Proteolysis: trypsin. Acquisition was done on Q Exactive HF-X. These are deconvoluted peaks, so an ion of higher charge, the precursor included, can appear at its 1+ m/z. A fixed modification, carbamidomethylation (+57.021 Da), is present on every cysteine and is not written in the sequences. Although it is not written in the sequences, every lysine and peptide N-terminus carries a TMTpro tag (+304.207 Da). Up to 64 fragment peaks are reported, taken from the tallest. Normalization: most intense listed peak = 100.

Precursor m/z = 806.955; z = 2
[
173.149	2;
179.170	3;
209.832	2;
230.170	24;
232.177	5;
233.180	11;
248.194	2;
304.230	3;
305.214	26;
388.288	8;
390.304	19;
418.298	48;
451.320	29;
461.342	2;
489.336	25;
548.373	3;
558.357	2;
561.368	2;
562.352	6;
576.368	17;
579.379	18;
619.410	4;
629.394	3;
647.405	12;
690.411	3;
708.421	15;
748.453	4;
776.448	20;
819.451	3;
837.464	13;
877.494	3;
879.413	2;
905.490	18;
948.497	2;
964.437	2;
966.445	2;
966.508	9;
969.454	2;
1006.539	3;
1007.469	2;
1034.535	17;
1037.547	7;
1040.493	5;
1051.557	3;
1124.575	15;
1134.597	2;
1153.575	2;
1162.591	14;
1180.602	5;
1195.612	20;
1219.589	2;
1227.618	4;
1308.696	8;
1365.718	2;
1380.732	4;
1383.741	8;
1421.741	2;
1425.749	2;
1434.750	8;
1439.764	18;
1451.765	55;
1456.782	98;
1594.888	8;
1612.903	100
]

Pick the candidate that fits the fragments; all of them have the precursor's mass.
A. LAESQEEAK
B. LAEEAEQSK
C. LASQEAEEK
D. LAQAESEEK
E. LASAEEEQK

Answer E: LASAEEEQK. Match counts for b and y ions: 6 for A, 6 for B, 8 for C, 6 for D and 16 for E.

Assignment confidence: confident
Annotated peaks:
- 305.214: cleaved tag
- 390.304: a(1)
- 418.298: b(1)
- 451.320: y(1)
- 461.342: a(2)
- 489.336: b(2)
- 548.373: a(3)
- 558.357: b(3)-H2O
- 561.368: y(2)-H2O
- 562.352: y(2)-NH3
- 576.368: b(3)
- 579.379: y(2)
- 619.410: a(4)
- 629.394: b(4)-H2O
- 647.405: b(4)
- 690.411: y(3)-H2O
- 708.421: y(3)
- 748.453: a(5)
- 776.448: b(5)
- 819.451: y(4)-H2O
- 837.464: y(4)
- 877.494: a(6)
- 905.490: b(6)
- 948.497: y(5)-H2O
- 966.508: y(5)
- 1006.539: a(7)
- 1034.535: b(7)
- 1037.547: y(6)
- 1124.575: y(7)
- 1134.597: a(8)
- 1162.591: b(8)
- 1195.612: y(8)
- 1612.903: precursor